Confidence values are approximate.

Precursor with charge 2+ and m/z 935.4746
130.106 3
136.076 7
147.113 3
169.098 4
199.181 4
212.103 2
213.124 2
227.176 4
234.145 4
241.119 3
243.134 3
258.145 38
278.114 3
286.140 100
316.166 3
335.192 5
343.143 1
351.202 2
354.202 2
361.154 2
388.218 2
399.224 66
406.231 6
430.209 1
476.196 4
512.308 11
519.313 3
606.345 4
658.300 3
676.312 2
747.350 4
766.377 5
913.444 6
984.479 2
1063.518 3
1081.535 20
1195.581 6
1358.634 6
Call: (cam)-VELLYNPAFC(cam)SLATSK, likely, 70% / none of these, long shot, 30%
Observed mass: 1868.935 Da
Annotation:
imm Y 136.076
y1 147.113
int PA 169.098
int LL-CO 199.181
int NP 212.103
int LL 227.176
y2 234.145
int EL 243.134
a2 258.145
int YN 278.114
b2 286.140
int PAF 316.166
y3 335.192
int C(cam)SL-H2O 343.143
int C(cam)SL 361.154
y4-H2O 388.218
b3 399.224
y4 406.231
int NPAF 430.209
int PAFC(cam) 476.196
b4 512.308
y5 519.313
y6 606.345
int PAFC(cam)SL 676.312
y7 766.377
y8 913.444
y9 984.479
y10-H2O 1063.518
y10 1081.535
y11 1195.581
y12 1358.634

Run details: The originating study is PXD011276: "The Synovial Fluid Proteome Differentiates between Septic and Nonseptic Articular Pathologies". Origin (species): Equus caballus. Synovial fluid treated with hyaluronidase, low-abundance proteins enriched with ProteoMiner beads, on-bead trypsin digestion with RapiGest; nano-LC C18 2 h gradient, Q Exactive HF positive DDA top12 HCD; Progenesis QI label-free quantification. Digestion: trypsin.